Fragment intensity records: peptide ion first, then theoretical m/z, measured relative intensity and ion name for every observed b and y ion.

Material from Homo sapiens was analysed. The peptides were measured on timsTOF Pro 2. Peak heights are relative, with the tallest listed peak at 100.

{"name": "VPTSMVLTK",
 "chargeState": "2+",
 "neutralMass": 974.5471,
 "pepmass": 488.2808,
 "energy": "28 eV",
 "productMz": [516.249,615.317,678.385,728.401,779.433,876.486],
 "i": [100,99,47,71,64,62],
 "ion": ["b5","b6","y6","b7","y7","y8"]}

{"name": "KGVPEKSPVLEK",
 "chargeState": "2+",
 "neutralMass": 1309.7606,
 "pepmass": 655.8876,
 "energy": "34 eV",
 "productMz": [285.192,389.239,672.393,929.530,1026.583,1164.662],
 "i": [85,81,78,100,73,52],
 "ion": ["b3","y3","y6","y8","y9","b11"]}

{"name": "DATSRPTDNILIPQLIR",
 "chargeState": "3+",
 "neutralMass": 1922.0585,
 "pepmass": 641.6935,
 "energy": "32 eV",
 "productMz": [288.203,313.703,401.287,479.715,529.346,531.252,536.257,592.799,626.398,739.482,818.481,844.380,852.567,869.005,958.422,965.651,1071.506,1184.591,1297.675],
 "i": [18,21,15,21,7,30,22,26,100,21,31,7,35,17,28,10,22,13,6],
 "ion": ["y2","y5 2+","y3","b9 2+","y4","b5","b10 2+","b11 2+","y5","y6","y14 2+","b8","y7","y15 2+","b9","y8","b10","b11","b12"]}

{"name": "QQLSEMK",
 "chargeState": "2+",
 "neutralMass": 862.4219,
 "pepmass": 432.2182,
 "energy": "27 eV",
 "productMz": [278.153,407.196,494.228,607.312,735.371],
 "i": [49,81,100,49,99],
 "ion": ["y2","y3","y4","y5","y6"]}

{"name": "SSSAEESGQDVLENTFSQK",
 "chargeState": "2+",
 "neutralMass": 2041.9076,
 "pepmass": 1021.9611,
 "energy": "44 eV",
 "productMz": [362.203,462.183,509.272,591.226,610.320,678.258,724.362,735.279,853.405,863.338,966.489,978.365,1065.557,1077.433,1180.584,1190.517,1319.560,1452.697],
 "i": [99,77,63,37,82,95,32,56,38,34,72,40,100,82,38,66,81,57],
 "ion": ["y3","b5","y4","b6","y5","b7","y6","b8","y7","b9","y8","b10","y9","b11","y10","b12","b13","y13"]}

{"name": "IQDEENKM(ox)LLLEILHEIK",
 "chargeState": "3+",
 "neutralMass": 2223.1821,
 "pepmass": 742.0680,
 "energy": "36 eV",
 "productMz": [357.177,486.219,497.800,502.721,526.298,559.263,615.805,639.382,729.305,752.466,869.992,881.509,983.004,992.027,994.593,1004.435,1056.056,1107.677,1117.519,1230.604,1367.797],
 "i": [60,67,100,95,34,92,79,54,87,41,14,52,85,58,44,31,79,60,28,33,36],
 "ion": ["b3","b4","y8 2+","b8 2+","y4","b9 2+","b10 2+","y5","b6","y6","y14 2+","y7","b16 2+","y16 2+","y8","b8","y17 2+","y9","b9","b10","y11"]}

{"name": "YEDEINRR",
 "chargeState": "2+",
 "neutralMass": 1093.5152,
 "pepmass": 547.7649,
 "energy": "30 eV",
 "productMz": [408.140,445.263,537.183,558.347,650.267,687.390,764.310,802.417,920.411,931.459],
 "i": [100,49,44,40,37,30,32,65,51,17],
 "ion": ["b3","y3","b4","y4","b5","y5","b6","y6","b7","y7"]}

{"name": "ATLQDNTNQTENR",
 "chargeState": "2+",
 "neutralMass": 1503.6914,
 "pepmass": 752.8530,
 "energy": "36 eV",
 "productMz": [289.162,414.235,519.252,744.352,761.354,976.444,986.454,1091.471,1219.530],
 "i": [100,44,53,41,53,48,29,59,29],
 "ion": ["y2","b4","y4","b7","y6","y8","b9","y9","y10"]}

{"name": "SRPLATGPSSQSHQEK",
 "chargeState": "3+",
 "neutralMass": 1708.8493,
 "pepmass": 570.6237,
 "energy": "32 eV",
 "productMz": [276.155,454.277,525.314,541.273,542.755,593.278,626.362,628.305,683.383,756.363,843.396,867.468,930.428,954.500,1169.591,1256.587,1306.650],
 "i": [72,69,47,58,100,50,86,79,58,49,48,40,32,49,47,29,86],
 "ion": ["y2","b4","b5","y4","y10 2+","y11 2+","b6","y5","b7","y6","y7","b9","y8","b10","b12","y12","b13"]}

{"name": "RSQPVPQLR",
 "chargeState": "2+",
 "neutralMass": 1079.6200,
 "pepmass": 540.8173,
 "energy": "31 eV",
 "productMz": [372.199,416.262,513.314,568.320,612.383,709.436,793.432,837.494,906.516,924.526],
 "i": [100,88,95,98,57,69,72,18,48,65],
 "ion": ["b3","y3","y4","b5","y5","y6","b7","y7","b8","y8"]}